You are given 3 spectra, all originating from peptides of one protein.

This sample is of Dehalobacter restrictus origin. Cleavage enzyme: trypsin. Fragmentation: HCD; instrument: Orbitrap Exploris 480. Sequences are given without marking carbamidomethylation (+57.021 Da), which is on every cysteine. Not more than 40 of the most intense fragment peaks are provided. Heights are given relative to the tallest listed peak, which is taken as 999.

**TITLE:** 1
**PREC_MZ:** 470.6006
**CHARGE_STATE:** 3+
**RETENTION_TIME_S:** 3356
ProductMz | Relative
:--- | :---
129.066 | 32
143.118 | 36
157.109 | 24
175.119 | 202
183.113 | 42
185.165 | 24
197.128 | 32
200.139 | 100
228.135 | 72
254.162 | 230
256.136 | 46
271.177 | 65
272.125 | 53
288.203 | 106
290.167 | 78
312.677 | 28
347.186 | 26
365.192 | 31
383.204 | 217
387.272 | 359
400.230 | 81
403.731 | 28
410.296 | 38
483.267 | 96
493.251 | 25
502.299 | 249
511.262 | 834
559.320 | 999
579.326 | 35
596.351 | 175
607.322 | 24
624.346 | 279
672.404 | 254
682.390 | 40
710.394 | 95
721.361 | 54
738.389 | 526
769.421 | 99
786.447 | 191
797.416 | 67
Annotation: 559.320 = y5+ | 511.262 = b4+ | 738.389 = b6+ | 387.272 = y3+ | 624.346 = b5+ | 672.404 = y6+ | 502.299 = y4+ | 254.162 = b2+ | 383.204 = b3+ | 175.119 = y1+ | 786.447 = y7+ | 596.351 = a5+ | 288.203 = y2+ | 200.139 = internal IN-CO | 769.421 = y7-NH3+ | 483.267 = a4+ | 710.394 = a6+ | 228.135 = internal IN | 271.177 = y2-NH3+ | 721.361 = b6-NH3+ | 272.125 = internal GDV | 256.136 = b4++ | 365.192 = b3-H2O+ | 312.677 = b5++ | 493.251 = b4-H2O+ | 607.322 = b5-NH3+ | 157.109 = y1-H2O+
Proposed peptides:
- RPEQINIGDVIR (99%)

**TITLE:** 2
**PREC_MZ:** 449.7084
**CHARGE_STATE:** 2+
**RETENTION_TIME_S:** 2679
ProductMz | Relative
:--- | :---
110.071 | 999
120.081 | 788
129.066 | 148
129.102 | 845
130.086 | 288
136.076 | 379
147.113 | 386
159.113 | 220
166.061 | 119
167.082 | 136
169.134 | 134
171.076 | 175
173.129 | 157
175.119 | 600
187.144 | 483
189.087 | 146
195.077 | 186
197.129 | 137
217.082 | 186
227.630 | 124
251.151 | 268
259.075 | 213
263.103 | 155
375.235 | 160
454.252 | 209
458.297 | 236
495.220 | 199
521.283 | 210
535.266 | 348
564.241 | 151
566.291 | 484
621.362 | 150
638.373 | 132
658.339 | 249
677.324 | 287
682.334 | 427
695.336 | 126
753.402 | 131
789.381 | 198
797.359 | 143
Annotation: 120.081 = F immonium | 175.119 = y1+ | 682.334 = y5+ | 535.266 = y4+ | 217.082 = b2+ | 375.235 = y3+ | 189.087 = a2+ | 797.359 = y6+
Proposed peptides:
- TDFCVTR (99%)

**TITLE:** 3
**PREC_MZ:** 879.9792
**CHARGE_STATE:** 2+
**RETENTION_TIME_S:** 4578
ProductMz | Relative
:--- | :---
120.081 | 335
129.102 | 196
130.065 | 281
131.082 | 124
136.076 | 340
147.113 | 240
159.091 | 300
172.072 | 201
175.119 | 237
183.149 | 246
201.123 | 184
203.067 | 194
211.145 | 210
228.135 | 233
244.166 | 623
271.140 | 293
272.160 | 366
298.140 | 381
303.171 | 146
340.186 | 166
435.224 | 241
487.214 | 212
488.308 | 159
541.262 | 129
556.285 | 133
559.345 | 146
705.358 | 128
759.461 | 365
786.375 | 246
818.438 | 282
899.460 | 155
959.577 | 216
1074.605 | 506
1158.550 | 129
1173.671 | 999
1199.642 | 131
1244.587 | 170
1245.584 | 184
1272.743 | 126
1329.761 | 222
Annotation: 1173.671 = y11+ | 1074.605 = y10+ | 298.140 = b3-H2O+ | 272.160 = internal SLA | 759.461 = y7+ | 271.140 = internal NGV | 147.113 = y1+ | 1329.761 = y13+ | 959.577 = y9+ | 487.214 = b5+ | 129.102 = y1-H2O+ | 203.067 = b2+ | 488.308 = y4+ | 559.345 = y5+ | 1272.743 = y12+
Proposed peptides:
- DSINGVVDSISLADLLK (99%)

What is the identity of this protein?
Rrf2 family transcriptional regulator (GQ588_06635, A0A857DI00).

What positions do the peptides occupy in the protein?
RPEQINIGDVIR (70-81), TDFCVTR (104-110), DSINGVVDSISLADLLK (118-134).

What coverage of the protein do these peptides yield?
Covered residues: 36/147 (24%).